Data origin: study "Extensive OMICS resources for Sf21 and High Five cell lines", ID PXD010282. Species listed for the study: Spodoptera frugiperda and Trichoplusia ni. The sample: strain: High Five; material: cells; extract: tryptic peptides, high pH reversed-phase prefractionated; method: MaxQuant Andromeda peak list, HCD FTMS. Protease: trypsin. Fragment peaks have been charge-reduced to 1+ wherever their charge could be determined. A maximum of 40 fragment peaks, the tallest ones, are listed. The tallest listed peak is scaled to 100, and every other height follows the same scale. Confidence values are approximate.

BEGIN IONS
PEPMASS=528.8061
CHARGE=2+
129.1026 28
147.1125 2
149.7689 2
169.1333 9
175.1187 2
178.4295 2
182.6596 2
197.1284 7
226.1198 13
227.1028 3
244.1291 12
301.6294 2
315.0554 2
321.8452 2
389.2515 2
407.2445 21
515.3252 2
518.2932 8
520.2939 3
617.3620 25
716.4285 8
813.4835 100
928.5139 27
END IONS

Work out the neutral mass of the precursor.
The value is 1055.598 Da, the product of (m/z − 1.00728) and 2.

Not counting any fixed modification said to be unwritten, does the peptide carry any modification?
No modifications to list.

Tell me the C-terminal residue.
Arginine, written R.

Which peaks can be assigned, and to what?
y7 813.4835; y8 928.5139; y5 617.3620; y7(2+) 407.2445; b2-H2O 226.1198; b2 244.1291; int(PV-CO) 169.1333; y4 518.2932; y6 716.4285; int(PV) 197.1284; p-NH3(2+) 520.2939; b2-NH3 227.1028; y3 389.2515; y1 175.1187

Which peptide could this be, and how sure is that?
KDPVVEITR
Confidence in the match: probable, 95%
Lower-ranked matches: KDPVVELTR (unlikely, 5%)
The I/L forms fit the peaks equally well.

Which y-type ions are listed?
y1, y3, y4, y5, y6, y7 and y8.

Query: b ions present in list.
b2.

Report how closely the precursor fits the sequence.
The theoretical value, m/z 528.8060, yields a relative error of +0.1 ppm.

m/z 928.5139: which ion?
The ion observed at m/z 928.5139 is y8. It represents the last 8 residues (DPVVEITR), charge 1+.